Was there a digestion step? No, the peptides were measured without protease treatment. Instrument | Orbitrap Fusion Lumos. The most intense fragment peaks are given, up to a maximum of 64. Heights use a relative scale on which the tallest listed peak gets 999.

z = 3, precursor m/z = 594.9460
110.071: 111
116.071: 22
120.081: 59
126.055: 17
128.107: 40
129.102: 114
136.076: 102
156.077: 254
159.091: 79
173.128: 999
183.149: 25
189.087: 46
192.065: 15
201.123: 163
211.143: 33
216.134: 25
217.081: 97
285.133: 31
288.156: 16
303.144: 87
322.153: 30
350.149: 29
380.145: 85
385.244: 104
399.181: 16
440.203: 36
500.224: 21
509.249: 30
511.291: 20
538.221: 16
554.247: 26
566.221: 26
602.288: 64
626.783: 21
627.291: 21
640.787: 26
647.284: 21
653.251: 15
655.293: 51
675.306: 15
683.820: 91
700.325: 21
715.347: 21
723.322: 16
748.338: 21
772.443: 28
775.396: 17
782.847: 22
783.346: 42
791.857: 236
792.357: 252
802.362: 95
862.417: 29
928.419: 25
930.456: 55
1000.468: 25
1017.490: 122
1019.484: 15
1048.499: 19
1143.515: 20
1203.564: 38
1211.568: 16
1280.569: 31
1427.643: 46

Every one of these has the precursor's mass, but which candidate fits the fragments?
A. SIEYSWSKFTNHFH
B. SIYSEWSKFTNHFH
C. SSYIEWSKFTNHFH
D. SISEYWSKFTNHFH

It's D: SISEYWSKFTNHFH. Match counts for b and y ions: 13 for A, 13 for B, 11 for C and 16 for D.

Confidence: 99%
Identified fragments:
  156.077 y1
  303.144 y2
  440.203 y3
  554.247 y4
  655.293 y5
  802.362 y6
  930.456 y7
  1017.490 y8
  509.249 y8++
  1203.564 y9
  602.288 y9++
  683.820 y10++
  748.338 y11++
  791.857 y12++
  201.123 b2
  288.156 b3
  285.133 y2-H2O
  1000.468 y8-NH3
  675.306 y10-NH3++
  782.847 y12-H2O++
  783.346 y12-NH3++
  1211.568 b10-H2O
  173.128 a2
  189.087 internal-SE-CO
  216.134 internal-SK
  217.081 internal-SE
  322.153 internal-YW-CO
  350.149 internal-YW
  380.145 internal-SEY
  500.224 internal-FTNH
  566.221 internal-SEYW
  110.071 H immonium
  120.081 F immonium
  136.076 Y immonium
  159.091 W immonium
  792.357 y12++ 13C